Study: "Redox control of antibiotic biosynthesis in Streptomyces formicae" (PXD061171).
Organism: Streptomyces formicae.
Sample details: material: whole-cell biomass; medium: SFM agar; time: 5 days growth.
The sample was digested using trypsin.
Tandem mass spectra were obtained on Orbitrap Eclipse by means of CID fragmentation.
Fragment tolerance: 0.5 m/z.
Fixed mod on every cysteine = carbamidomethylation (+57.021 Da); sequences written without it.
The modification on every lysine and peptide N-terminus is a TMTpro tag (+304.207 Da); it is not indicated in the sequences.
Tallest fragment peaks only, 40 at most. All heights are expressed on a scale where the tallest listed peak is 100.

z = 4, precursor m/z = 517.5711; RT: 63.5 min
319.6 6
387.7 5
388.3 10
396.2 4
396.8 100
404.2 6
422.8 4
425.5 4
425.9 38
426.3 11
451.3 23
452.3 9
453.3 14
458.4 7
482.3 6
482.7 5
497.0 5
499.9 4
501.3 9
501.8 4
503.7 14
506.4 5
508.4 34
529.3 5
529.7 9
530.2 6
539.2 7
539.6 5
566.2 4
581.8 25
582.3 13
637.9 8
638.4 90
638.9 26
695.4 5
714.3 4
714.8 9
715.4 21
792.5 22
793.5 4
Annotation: y1 +K 451.3; y2 +D 566.2; y3 +E 695.4; y4 +P 792.5; y4++ 396.8; y5++ +L 453.3; b5++ 581.8; b6++ +L 638.4; y6-H2O++ 508.4; y1 M+1 452.3; y4 M+1 793.5
Candidate peptides:
  SKPLQLPEDK: confident
Modified residues: only the fixed ones; Formula: C75[13C]21H162N16[15N]6O26; Calculated monoisotopic mass: 2066.2557 Da; Precursor mass error: -0.2 ppm; Share of listed intensity explained: 56%; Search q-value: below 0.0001; Protein match: Pyruvate dehydrogenase E1 component (KY5_2447, A0A291Q7I9); Position in protein: 486-495; Measured neutral mass: 2066.255 Da; Stretches of unproven order: S1-Q5